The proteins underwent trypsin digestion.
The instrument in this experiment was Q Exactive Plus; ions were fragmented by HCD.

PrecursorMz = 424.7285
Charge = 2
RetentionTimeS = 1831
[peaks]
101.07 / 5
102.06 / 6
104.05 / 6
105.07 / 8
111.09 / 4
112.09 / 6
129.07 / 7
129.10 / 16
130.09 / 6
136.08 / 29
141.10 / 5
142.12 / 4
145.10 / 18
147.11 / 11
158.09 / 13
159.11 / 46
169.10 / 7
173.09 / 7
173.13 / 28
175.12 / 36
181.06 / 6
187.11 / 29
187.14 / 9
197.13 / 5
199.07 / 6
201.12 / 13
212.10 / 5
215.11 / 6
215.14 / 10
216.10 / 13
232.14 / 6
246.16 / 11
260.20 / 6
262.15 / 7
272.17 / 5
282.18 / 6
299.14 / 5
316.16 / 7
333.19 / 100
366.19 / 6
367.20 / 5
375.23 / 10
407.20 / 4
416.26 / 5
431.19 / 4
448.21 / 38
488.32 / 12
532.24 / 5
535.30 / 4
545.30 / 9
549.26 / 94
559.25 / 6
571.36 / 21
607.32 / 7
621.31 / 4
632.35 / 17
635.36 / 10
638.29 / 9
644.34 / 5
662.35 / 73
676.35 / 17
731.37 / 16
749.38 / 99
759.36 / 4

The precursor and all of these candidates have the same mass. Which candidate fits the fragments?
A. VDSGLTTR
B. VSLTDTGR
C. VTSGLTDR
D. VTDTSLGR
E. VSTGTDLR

Final answer: B, VSLTDTGR. Count the b and y ions that match: 2 for A, 8 for B, 3 for C, 4 for D and 4 for E.

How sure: near certain
Annotated peaks: y(1) +R 175.12; y(2) +G 232.14; y(3) +T 333.19; y(4) +D 448.21; y(5) +T 549.26; y(6) +L 662.35; y(7) +S 749.38; b(2) +VS 187.11; y(1)-17 158.09; y(2)-17 215.11; y(3)-17 316.16; y(4)-17 431.19; y(4)-17^2 216.10; y(5)-17 532.24; y(6)-18 644.34; y(7)-18 731.37; y(7)-18^2 366.19; b(2)-18 169.10; b(3)-18 282.18; a(2) 159.11; internal-SL-28 173.13; internal-LT-28 187.14; internal-LT-18 197.13; internal-SL 201.12; internal-LT 215.14; Imm-R-17 112.09